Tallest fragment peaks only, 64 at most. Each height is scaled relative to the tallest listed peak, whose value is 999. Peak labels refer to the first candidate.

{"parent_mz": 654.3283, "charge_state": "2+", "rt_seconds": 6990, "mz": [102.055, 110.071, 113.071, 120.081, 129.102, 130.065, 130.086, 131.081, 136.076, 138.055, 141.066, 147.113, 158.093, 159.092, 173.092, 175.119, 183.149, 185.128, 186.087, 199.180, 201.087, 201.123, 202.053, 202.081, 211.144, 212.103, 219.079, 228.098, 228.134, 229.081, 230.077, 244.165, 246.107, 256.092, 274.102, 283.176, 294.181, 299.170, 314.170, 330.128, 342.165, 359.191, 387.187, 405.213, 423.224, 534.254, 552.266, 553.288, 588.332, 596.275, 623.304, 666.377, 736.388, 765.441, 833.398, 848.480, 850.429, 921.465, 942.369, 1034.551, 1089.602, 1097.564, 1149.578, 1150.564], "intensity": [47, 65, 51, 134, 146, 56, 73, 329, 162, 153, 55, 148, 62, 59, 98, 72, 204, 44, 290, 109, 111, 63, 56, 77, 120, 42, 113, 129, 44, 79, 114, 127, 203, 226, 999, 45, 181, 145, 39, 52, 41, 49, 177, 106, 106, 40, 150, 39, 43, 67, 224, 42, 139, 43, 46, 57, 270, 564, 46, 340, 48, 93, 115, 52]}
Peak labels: 147.11 (y1 +K); 294.18 (y2 +F); 423.22 (y3 +E); 552.27 (y4 +E); 623.30 (y5 +A); 736.39 (y6 +L); 850.43 (y7 +N); 921.47 (y8 +A); 1034.55 (y9 +I); 1149.58 (y10 +D); 274.10 (b2 +(cam)-TD); 387.19 (b3 +I); 129.10 (y1-H2O); 130.09 (y1-NH3); 405.21 (y3-H2O); 534.25 (y4-H2O); 833.40 (y7-NH3); 256.09 (b2-H2O); 131.08 (a1); 246.11 (a2); 359.19 (a3); 158.09 (AN-CO internal); 173.09 (AE-CO internal); 185.13 (IA internal); 186.09 (AN internal); 201.09 (AE internal); 228.13 (NL internal); 299.17 (IAN internal); 314.17 (LAE internal); 330.13 (AEE internal); 102.06 (imm E); 120.08 (imm F)
Peptide matches:
* (cam)-TDIANLAEEFK, 85%
Modified residues: carbamidomethylation on the N-terminus
Elemental formula: C57H90N14O21
Mass error: +1.2 ppm
Protein match: Aconitate hydratase, mitochondrial (Aco2, Q99KI0)
Location: 313-323
Taxon: Mus musculus
Order not shown by the fragments: none

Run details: Sampled organism(s): Mus musculus. Sample details: genotype: wild type. Proteolytic enzyme: trypsin. Spectra were recorded on Q Exactive Plus using HCD fragmentation.